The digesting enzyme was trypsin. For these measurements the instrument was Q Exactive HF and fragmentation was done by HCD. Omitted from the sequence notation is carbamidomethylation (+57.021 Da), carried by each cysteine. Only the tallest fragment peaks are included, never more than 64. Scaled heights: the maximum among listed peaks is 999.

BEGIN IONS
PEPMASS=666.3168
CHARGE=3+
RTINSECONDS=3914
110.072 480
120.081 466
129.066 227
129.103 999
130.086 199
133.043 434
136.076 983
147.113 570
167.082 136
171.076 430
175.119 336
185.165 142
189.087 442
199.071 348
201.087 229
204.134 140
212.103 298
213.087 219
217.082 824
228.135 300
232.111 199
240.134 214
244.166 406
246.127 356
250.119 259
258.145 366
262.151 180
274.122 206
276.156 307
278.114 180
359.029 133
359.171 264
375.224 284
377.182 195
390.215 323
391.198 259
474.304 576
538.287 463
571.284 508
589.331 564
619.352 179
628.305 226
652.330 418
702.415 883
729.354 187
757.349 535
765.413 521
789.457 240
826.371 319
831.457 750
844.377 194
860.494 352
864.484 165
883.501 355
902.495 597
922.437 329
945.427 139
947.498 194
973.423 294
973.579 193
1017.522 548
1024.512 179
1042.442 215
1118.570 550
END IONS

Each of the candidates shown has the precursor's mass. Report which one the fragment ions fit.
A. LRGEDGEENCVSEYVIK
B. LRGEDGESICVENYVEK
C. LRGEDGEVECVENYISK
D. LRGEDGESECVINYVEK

Candidate D, LRGEDGESECVINYVEK.

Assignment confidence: firm, 99%
Annotated peaks: 147.113 -> y1, 276.156 -> y2, 375.224 -> y3, 538.287 -> y4, 652.330 -> y5, 765.413 -> y6, 864.484 -> y7, 1024.512 -> y8, 571.284 -> b5, 628.305 -> b6, 757.349 -> b7, 844.377 -> b8, 973.423 -> b9, 129.103 -> y1-18, 130.086 -> y1-17, 258.145 -> y2-18, 826.371 -> b8-18, 729.354 -> a7, 945.427 -> a9, 377.182 -> int. NYV, 391.198 -> int. INY, 133.043 -> imm(C(cam)), 136.076 -> imm(Y)